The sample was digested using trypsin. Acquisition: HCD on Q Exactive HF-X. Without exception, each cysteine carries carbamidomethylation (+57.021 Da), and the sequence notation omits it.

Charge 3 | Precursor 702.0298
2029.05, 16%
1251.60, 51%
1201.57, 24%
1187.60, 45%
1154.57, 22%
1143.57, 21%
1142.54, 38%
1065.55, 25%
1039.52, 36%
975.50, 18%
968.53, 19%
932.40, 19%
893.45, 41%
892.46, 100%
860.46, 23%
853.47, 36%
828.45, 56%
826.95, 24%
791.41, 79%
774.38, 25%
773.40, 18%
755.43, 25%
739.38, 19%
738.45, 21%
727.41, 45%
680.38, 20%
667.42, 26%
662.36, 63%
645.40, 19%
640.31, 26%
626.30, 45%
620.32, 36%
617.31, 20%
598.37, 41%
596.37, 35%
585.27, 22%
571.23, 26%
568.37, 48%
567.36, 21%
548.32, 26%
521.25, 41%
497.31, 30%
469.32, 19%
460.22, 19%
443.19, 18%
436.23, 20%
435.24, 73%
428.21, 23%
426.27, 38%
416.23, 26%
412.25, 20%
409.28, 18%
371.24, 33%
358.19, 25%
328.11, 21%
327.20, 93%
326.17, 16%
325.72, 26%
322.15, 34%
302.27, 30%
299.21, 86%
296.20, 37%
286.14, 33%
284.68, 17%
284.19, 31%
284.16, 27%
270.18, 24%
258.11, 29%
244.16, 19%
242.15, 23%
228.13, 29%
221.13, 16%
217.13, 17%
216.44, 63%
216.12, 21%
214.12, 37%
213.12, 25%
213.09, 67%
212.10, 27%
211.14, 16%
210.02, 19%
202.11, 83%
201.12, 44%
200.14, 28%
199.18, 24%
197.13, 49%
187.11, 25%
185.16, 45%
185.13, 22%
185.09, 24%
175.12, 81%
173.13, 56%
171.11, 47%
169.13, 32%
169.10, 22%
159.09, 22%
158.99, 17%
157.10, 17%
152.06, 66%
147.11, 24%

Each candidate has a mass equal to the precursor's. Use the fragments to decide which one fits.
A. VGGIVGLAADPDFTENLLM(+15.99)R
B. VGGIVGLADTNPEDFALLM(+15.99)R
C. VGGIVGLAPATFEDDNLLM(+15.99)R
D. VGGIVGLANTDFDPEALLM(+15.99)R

A. Matched b and y ions: 19 for A, 10 for B, 11 for C and 10 for D.

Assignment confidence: 99%
Interpreted peaks: 157.10 -> b2+, 175.12 -> y1+, 214.12 -> b3+, 228.13 -> int. GGI, 242.15 -> int. GLA, 258.11 -> int. AAD, 270.18 -> int. GIV, 299.21 -> a4+, 322.15 -> y2+, 327.20 -> b4+, 328.11 -> int. DPD, 371.24 -> y3-CH4SO+, 426.27 -> b5+, 435.24 -> y3+, 548.32 -> y4+, 596.37 -> b7+, 598.37 -> y5-CH4SO+, 617.31 -> y10-H2O++, 626.30 -> y10++, 662.36 -> y5+, 667.42 -> b8+, 727.41 -> y6-CH4SO+, 738.45 -> b9+, 773.40 -> y6-H2O+, 774.38 -> y6-NH3+, 791.41 -> y6+, 828.45 -> y7-CH4SO+, 853.47 -> b10+, 892.46 -> y7+, 1039.52 -> y8+, 1065.55 -> b12+, 1187.60 -> y10-CH4SO+, 1251.60 -> y10+